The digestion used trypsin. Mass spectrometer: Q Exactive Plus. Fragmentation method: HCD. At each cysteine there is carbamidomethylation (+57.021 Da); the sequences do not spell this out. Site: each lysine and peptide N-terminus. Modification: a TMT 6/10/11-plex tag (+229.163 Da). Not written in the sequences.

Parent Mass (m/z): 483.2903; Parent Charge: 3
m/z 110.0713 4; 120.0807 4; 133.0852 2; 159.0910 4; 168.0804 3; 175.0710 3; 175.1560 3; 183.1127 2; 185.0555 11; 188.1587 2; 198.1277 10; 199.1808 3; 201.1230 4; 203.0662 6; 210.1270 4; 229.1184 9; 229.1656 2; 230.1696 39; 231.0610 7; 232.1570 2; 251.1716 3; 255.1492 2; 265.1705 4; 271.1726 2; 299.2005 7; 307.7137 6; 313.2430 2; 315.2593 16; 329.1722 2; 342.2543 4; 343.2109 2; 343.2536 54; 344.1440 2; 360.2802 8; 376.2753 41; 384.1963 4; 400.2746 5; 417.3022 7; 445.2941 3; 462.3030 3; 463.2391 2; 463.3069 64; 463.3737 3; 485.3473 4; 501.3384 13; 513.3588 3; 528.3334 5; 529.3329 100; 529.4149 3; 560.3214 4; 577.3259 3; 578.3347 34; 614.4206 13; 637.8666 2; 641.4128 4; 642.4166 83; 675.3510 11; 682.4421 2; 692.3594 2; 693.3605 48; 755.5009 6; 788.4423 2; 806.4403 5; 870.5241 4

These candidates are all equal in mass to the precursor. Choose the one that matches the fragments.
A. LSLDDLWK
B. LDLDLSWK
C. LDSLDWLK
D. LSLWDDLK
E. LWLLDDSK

Select E (LWLLDDSK). b and y ions with a match: 2 for A, 2 for B, 2 for C, 2 for D and 11 for E.

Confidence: 99%
Assigned peaks: imm. W = 159.0910; int(DS-CO) = 175.0710; int(DS-H2O) = 185.0555; int(LD-CO) = 201.1230; int(DS) = 203.0662; int(LD) = 229.1184; tag ion = 230.1696; int(DD) = 231.0610; y2^2 = 232.1570; a1 = 315.2593; b1 = 343.2536; int(LDD) = 344.1440; y1 = 376.2753; y2-H2O = 445.2941; y2 = 463.3069; a2 = 501.3384; b2 = 529.3329; y3-H2O = 560.3214; y3 = 578.3347; a3 = 614.4206; b3 = 642.4166; y4-H2O = 675.3510; y4 = 693.3605; b4 = 755.5009; y5 = 806.4403; b5 = 870.5241